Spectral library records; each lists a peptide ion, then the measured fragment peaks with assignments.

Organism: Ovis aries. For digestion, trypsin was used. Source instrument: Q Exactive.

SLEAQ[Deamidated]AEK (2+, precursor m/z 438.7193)
173.129|100 a2
676.314|48 y6
547.273|21 y5
201.123|21 b2
201.087|18 internal EA
347.193|18 y3
658.306|17 y6-H2O
155.082|7
312.119|6 internal EAQ[Deamidated]-H2O
330.130|6 internal EAQ[Deamidated]
258.145|6 y2-H2O
175.119|6
147.113|5 y1
429.715|5 precursor-H2O^2
276.155|5 y2
729.529|4
458.225|4 y4-H2O
159.113|4
476.236|4 y4
215.139|3
148.060|3
183.077|3 internal EA-H2O
197.058|3
188.998|2
Confidence: 0.99